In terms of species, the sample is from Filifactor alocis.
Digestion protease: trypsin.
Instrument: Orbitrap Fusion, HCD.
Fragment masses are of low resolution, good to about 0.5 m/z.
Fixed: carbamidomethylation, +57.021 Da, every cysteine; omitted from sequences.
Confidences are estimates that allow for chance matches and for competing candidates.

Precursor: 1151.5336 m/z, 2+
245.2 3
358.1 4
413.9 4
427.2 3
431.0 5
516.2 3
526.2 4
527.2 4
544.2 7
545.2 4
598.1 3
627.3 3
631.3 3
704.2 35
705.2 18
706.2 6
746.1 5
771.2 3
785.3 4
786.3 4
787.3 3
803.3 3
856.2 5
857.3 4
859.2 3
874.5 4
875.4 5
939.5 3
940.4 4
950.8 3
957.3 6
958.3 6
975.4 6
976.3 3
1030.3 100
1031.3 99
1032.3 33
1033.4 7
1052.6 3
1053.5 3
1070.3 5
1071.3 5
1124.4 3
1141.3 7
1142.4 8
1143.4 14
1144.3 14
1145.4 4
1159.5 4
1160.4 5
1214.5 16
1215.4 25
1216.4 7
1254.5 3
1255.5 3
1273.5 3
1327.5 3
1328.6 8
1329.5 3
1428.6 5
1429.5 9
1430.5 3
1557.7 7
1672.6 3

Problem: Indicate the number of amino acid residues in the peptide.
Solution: Its length is 22 residues.

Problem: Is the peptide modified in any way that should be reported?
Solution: None to report.

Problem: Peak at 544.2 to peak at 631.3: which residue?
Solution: The two peaks differ by 87.1; this matches serine (S), residue mass 87.0.

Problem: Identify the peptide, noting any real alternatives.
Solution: SVDELSDGATIAIPNDPTNCGR, confident, 99%

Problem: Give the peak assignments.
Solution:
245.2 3 ?
358.1 4 ?
413.9 4 ?
427.2 3 ?
431.0 5 b_4
516.2 3 a_5
526.2 4 b_5-H2O
527.2 4 ?
544.2 7 b_5
545.2 4 ?
598.1 3 ?
627.3 3 ?
631.3 3 b_6
704.2 35 y_6
705.2 18 y_6 iso1
706.2 6 ?
746.1 5 b_7
771.2 3 ?
785.3 4 b_8-H2O
786.3 4 ?
787.3 3 ?
803.3 3 b_8
856.2 5 b_9-H2O
857.3 4 ?
859.2 3 ?
874.5 4 ?
875.4 5 ?
939.5 3 ?
940.4 4 ?
950.8 3 ?
957.3 6 b_10-H2O
958.3 6 ?
975.4 6 b_10
976.3 3 b_10 iso1
1030.3 100 y_9
1031.3 99 ?
1032.3 33 ?
1033.4 7 ?
1052.6 3 ?
1053.5 3 ?
1070.3 5 b_11-H2O
1071.3 5 ?
1124.4 3 ?
1141.3 7 ?
1142.4 8 parent-H2O 2+
1143.4 14 y_10
1144.3 14 ?
1145.4 4 ?
1159.5 4 b_12
1160.4 5 ?
1214.5 16 y_11
1215.4 25 ?
1216.4 7 ?
1254.5 3 b_13-H2O
1255.5 3 b_13-H2O iso1
1273.5 3 ?
1327.5 3 y_12
1328.6 8 ?
1329.5 3 ?
1428.6 5 y_13
1429.5 9 ?
1430.5 3 ?
1557.7 7 ?
1672.6 3 ?

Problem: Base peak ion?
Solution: The peak at m/z 1030.3 is y_9: the last 9 residues (PNDPTNCGR), charge 1+.

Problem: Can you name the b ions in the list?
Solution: b4, b5, b6, b7, b8, b10 and b12.

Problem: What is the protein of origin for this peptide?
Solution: Lipoprotein (HMPREF0389_01457, D6GTL9), residues 130 to 151.